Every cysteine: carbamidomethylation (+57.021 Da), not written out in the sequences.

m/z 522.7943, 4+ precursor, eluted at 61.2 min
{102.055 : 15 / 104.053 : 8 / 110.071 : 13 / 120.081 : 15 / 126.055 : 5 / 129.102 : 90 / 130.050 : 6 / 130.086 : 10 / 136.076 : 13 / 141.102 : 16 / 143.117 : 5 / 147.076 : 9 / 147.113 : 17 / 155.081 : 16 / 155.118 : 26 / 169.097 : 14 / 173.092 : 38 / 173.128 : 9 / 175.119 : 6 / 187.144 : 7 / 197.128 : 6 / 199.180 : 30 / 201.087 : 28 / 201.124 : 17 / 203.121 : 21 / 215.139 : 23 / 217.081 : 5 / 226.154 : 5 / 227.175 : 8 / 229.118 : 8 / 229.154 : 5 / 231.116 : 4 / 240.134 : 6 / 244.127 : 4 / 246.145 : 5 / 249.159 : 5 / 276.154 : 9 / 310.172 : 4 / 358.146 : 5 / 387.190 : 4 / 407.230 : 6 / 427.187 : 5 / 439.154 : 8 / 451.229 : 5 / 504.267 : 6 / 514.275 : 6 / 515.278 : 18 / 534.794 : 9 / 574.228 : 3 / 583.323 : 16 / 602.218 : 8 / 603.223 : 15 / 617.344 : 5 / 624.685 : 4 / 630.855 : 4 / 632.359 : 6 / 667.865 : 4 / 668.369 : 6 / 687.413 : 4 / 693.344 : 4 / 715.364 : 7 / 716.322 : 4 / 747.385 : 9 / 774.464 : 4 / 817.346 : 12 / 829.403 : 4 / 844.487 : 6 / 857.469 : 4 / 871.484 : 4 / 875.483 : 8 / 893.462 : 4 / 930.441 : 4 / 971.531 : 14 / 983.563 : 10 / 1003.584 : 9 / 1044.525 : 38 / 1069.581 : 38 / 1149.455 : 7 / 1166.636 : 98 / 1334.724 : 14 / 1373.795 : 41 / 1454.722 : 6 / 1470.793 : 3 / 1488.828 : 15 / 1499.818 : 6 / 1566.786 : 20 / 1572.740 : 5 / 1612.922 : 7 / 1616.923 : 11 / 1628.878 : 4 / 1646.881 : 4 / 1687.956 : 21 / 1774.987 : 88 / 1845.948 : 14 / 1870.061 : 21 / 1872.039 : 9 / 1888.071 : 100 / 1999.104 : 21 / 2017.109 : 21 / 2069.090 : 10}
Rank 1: AELSAKDLKEKKDKVEEK 99%
Theoretical neutral mass: 2087.1474 Da; Precursor error: +0.3 ppm; Matched intensity: 45%; Bond coverage: 15 of 17; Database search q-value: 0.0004; Protein match: Parathymosin (Ptms, Q9D0J8); Neutral mass: 2087.148 Da
Labelled peaks: 102.055 = imm(E); 129.102 = y(1)-H2O; 130.086 = y(1)-NH3; 147.113 = y(1); 173.092 = a(2); 201.087 = b(2); 244.127 = y(4)-NH3 2+; 276.154 = y(2); 387.190 = y(3)-H2O; 504.267 = y(4); 630.855 = y(10) 2+; 632.359 = y(5); 687.413 = y(11) 2+; 715.364 = b(7); 747.385 = y(6); 844.487 = y(14) 2+; 857.469 = y(7)-H2O; 875.483 = y(7); 971.531 = b(17) 2+; 1003.584 = y(8); 1373.795 = y(11); 1488.828 = y(12); 1616.923 = y(13); 1687.956 = y(14); 1774.987 = y(15); 1870.061 = y(16)-H2O; 1888.071 = y(16); 1999.104 = y(17)-H2O; 2017.109 = y(17)

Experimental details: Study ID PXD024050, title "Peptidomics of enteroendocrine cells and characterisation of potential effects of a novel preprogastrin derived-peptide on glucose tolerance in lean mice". organism=Mus musculus. Sample preparation did not include digestion with a protease. The instrument was Q Exactive.